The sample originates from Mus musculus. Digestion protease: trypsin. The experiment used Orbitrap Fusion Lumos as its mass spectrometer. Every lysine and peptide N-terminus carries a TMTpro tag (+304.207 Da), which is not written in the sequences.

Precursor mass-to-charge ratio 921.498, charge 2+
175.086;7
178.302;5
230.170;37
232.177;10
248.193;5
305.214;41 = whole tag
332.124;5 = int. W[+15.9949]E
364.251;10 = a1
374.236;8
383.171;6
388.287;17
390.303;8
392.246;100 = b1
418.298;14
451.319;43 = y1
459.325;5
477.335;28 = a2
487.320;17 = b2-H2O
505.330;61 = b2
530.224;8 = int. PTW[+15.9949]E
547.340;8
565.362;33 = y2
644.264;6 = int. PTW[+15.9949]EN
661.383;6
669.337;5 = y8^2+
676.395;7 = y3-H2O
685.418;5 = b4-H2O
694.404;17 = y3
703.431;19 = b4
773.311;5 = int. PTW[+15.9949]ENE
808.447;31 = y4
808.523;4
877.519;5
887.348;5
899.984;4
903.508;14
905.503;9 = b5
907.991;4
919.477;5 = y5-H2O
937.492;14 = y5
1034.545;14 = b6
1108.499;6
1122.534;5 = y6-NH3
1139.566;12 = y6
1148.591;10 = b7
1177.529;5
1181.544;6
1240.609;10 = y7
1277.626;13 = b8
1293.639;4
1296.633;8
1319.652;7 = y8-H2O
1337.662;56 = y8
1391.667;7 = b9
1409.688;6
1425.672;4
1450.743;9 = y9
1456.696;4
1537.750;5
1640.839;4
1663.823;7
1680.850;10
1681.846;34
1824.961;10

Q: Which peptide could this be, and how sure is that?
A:
1. SLPTW[+15.9949]ENENK, probability 0.90

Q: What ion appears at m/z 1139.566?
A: What appears at m/z 1139.566 is y6, namely the last 6 residues (WENENK), charge 1+.

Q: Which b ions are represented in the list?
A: b1, b2, b4, b5, b6, b7, b8 and b9.

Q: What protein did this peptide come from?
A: Cellular retinoic acid-binding protein 1 (Crabp1, P62965), residues 84 to 93.